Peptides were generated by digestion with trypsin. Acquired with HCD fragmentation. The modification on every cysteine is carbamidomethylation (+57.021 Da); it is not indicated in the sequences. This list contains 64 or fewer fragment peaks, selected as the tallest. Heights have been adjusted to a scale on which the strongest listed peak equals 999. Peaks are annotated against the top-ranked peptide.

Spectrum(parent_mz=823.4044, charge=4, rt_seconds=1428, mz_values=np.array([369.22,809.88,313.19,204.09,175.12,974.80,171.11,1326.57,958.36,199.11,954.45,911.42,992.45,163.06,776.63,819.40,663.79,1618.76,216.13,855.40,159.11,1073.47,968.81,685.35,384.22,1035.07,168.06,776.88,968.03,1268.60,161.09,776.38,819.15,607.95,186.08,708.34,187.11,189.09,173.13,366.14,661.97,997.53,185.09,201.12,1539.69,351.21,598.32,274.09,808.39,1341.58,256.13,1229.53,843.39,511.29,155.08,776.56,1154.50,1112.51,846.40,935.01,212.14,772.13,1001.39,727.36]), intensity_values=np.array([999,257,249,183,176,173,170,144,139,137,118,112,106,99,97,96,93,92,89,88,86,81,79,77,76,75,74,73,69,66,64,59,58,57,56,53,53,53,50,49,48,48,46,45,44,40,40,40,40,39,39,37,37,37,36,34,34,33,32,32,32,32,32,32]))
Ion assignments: 175.12: y1 +R | 369.22: y3 +PP | 843.39: y7 | 1229.53: y10 +PEC | 1326.57: y11 +P | 663.79: y11²⁺ | 855.40: y15²⁺ | 954.45: y17²⁺ +PT | 708.34: y19³⁺ +SK | 968.81: y27³⁺ | 776.38: y29⁴⁺ +PT | 189.09: b2 +ST | 974.80: b28³⁺ | 351.21: y3-H2O | 161.09: a2 | 256.13: internal TPG | 313.19: internal PSK | 384.22: internal PGTK | 511.29: internal PTPSK | 776.63: y29⁴⁺ M+1 | 776.88: y29⁴⁺ M+2
Shortlist:
1) STPTPSKPSSTPSKPTPGTKPPECPDFDPPR (90%)
Mods: only the fixed ones | Formula: C143H224N38O49S | Bond coverage: 10 of 30 | Neutral mass: 3289.588 Da